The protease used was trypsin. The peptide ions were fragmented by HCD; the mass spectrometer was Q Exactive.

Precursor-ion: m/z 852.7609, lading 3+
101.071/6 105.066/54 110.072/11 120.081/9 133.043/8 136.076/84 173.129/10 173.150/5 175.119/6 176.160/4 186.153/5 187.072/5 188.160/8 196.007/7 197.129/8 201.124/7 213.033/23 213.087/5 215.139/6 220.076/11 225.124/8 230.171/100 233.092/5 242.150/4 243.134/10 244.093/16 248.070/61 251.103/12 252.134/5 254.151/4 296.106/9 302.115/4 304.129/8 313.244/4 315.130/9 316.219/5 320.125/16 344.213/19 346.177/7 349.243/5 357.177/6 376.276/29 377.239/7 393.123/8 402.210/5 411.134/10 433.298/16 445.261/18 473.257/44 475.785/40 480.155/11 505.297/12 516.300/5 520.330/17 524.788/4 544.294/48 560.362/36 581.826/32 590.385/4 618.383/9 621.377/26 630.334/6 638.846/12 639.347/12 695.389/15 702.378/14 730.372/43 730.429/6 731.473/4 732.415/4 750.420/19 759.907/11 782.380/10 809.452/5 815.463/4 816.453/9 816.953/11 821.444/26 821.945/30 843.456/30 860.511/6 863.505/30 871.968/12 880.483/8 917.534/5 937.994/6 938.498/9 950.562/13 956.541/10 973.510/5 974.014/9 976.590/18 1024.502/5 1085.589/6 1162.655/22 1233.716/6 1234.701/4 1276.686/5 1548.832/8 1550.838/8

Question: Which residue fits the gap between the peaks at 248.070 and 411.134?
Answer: The gap equals 163.064 and corresponds to tyrosine (Y), which has a residue mass of 163.063.

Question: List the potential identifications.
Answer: SC[Carbamidomethyl]YSLADQLELNPDFSRPSK[TMT6plex] [99%]

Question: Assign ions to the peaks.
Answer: 376.276: y1+, 560.362: y3+, 950.562: y6+, 475.785: y6++, 581.826: y8++, 1276.686: y9+, 638.846: y9++, 695.389: y10++, 759.907: y11++, 816.453: y12++, 880.483: y13++, 937.994: y14++, 973.510: y15++, 248.070: b2+, 411.134: b3+, 524.788: y7-NH3++, 630.334: y9-NH3++, 871.968: y13-NH3++, 393.123: b3-H2O+, 480.155: b4-H2O+, 220.076: a2+, 315.130: ADQ internal, 357.177: DQL internal, 101.071: imm(Q), 120.081: imm(F), 133.043: imm(C(cam)), 136.076: imm(Y), 230.171: cleaved tag, 639.347: y9++ 13C, 816.953: y12++ 13C, 938.498: y14++ 13C, 974.014: y15++ 13C